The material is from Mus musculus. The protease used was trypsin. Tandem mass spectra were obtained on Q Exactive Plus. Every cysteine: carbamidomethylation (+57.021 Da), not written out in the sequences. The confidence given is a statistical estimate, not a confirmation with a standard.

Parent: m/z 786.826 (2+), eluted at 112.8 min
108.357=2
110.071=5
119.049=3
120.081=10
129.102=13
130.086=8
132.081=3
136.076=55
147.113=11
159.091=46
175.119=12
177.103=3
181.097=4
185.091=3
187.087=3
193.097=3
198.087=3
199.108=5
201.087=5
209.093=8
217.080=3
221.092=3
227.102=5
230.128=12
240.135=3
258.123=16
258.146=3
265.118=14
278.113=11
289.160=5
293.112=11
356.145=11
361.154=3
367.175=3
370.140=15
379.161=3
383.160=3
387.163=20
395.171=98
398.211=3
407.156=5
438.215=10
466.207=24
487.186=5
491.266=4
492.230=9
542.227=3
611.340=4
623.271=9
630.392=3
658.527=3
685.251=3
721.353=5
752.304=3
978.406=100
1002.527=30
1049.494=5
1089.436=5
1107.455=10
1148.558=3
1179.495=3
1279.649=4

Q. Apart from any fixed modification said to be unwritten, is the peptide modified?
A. Yes, cyclisation to pyroglutamate on the N-terminus.

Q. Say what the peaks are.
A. 147.113 (y1 +K), 492.230 (y4 +SEE), 623.271 (y5 +M), 752.304 (y6 +E), 978.406 (y8 +PE), 1107.455 (y9 +E), 209.093 (b2 +(pyro)-QP), 395.171 (b3 +W), 466.207 (b4 +A), 129.102 (y1-H2O), 130.086 (y1-NH3), 258.146 (y2-H2O), 1089.436 (y9-H2O), 181.097 (a2), 367.175 (a3), 438.215 (a4), 199.108 (int. EP-CO), 201.087 (int. AE), 217.080 (int. SE), 227.102 (int. EP), 230.128 (int. WA-CO), 258.123 (int. WA), 356.145 (int. EPE), 487.186 (int. PEEM), 159.091 (imm. W)

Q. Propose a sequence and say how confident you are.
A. (pyro)-QPWAEPEEMSEEK - high

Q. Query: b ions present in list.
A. b2, b3 and b4.

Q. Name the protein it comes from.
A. Vesicular glutamate transporter 1 (Slc17a7, Q3TXX4), residues 495 to 507.

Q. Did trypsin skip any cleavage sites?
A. No site was missed.